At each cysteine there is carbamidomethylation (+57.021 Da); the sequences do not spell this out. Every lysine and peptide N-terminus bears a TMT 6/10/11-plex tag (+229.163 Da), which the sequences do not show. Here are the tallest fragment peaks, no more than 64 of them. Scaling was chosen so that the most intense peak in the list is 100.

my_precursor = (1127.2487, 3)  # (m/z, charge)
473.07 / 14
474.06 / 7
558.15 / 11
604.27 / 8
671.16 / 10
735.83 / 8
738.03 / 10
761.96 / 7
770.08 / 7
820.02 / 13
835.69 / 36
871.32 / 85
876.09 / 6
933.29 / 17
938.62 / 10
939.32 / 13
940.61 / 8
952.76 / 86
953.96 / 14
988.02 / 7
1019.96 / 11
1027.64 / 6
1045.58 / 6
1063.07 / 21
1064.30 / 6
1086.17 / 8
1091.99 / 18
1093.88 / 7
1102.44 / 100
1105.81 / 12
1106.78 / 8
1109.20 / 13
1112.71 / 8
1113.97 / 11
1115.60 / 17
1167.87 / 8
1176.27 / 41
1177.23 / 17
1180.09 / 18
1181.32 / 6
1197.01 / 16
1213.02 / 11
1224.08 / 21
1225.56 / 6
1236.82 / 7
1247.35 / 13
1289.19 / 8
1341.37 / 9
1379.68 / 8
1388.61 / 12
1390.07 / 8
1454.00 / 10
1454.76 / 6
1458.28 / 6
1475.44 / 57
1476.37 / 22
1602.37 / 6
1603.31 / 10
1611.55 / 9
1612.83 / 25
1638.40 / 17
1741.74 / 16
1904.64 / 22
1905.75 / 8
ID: LQAESKPEESLAYPSDGGEGTGNMPK 99%
Modifications: only the fixed ones | Calculated mass: 3378.7222 Da | Mass error: +0.6 ppm | Protein match: Lysine-specific demethylase 5C (Kdm5c, P41230) | Protein positions: 1315-1340 | Taxon: Mus musculus | Observed mass: 3378.724 Da | Stretches of unproven order: L1-E4, S5-K6, P7-E8, S10-L11, P14-D16, G17-E19, T21-N23, P25-K26
Annotated peaks: 1102.44 [b16++] | 952.76 [b13++] | 871.32 [b12++] | 1475.44 [y13] | 1176.27 [y10] | 835.69 [b11++] | 1476.37 [y13 iso1] | 1904.64 [b13] | 1224.08 [b19++] | 1177.23 [y10 iso1] | 1638.40 [y14] | 1115.60 [b6] | 933.29 [y7] | 1741.74 [b12] | 473.07 [y2] | 820.02 [y14++] | 1388.61 [b23++] | 558.15 [b6++] | 1019.96 [y18++] | 671.16 [b4] | 1454.00 [b24++] | 738.03 [y13++] | 1341.37 [b8] | 1905.75 [b13 iso1] | 604.27 [y3] | 1379.68 [b23-H2O++] | 735.83 [b9++] | 876.09 [y6]

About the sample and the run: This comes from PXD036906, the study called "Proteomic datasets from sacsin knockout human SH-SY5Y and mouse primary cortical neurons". Taxon: Mus musculus. The sample was digested using trypsin. Fragment ions were generated by CID. Fragment tolerance: 0.5 m/z.